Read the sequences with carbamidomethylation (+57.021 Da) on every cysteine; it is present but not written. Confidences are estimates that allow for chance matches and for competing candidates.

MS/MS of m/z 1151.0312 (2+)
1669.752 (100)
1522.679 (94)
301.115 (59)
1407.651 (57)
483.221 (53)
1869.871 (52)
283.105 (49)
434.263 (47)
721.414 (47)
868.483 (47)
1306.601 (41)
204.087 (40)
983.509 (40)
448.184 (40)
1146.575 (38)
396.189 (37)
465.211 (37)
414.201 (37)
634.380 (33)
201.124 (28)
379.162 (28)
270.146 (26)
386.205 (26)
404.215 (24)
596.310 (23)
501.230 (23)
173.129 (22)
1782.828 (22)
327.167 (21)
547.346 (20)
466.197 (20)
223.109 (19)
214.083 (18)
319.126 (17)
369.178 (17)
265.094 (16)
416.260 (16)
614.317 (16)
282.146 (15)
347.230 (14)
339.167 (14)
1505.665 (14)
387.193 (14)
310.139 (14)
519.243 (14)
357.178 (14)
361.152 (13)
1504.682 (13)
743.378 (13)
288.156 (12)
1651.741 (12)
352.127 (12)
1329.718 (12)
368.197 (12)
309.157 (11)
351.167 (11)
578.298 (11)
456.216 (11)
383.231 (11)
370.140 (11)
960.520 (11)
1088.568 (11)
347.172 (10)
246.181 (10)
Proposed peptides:
- GSSSISLFDTCYDFSSLSTVK (confident)
PTMs: only the fixed ones
Matched intensity: 58%
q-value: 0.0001
Peak assignments:
1669.752 (100) (y14)
1522.679 (94) (y13)
301.115 (59) (b4-H2O)
1407.651 (57) (y12)
483.221 (53) (?)
1869.871 (52) (y16)
283.105 (49) (?)
434.263 (47) (y4)
721.414 (47) (y7)
868.483 (47) (y8)
1306.601 (41) (y11)
204.087 (40) (?)
983.509 (40) (y9)
448.184 (40) (?)
1146.575 (38) (y10)
396.189 (37) (?)
465.211 (37) (?)
414.201 (37) (b5-H2O)
634.380 (33) (y6)
201.124 (28) (internal-SI)
379.162 (28) (?)
270.146 (26) (internal-SSI-H2O)
386.205 (26) (?)
404.215 (24) (?)
596.310 (23) (?)
501.230 (23) (b6-H2O)
173.129 (22) (internal-SI-CO)
1782.828 (22) (y15)
327.167 (21) (?)
547.346 (20) (y5)
466.197 (20) (?)
223.109 (19) (?)
214.083 (18) (b3-H2O)
319.126 (17) (b4)
369.178 (17) (?)
265.094 (16) (?)
416.260 (16) (?)
614.317 (16) (b7-H2O)
282.146 (15) (?)
347.230 (14) (y3)
339.167 (14) (?)
1505.665 (14) (y13-NH3)
387.193 (14) (?)
310.139 (14) (?)
519.243 (14) (b6)
357.178 (14) (?)
361.152 (13) (?)
1504.682 (13) (y13-H2O)
743.378 (13) (?)
288.156 (12) (internal-SSI)
1651.741 (12) (y14-H2O)
352.127 (12) (?)
1329.718 (12) (?)
368.197 (12) (?)
309.157 (11) (?)
351.167 (11) (?)
578.298 (11) (?)
456.216 (11) (?)
383.231 (11) (?)
370.140 (11) (?)
960.520 (11) (?)
1088.568 (11) (?)
347.172 (10) (?)
246.181 (10) (y2)

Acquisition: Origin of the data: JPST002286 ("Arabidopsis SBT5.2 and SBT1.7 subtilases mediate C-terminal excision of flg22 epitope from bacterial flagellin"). The sample: organism: Arabidopsis thaliana; strain: Columbia; material: submerged culture medium; genotype: wild type; medium: B5 liquid medium with 1% sucrose; extract: Lys-C/trypsin digest. Enzymatic digestion was performed using trypsin. Mass spectrometer: Q Exactive. Fragmentation method: HCD.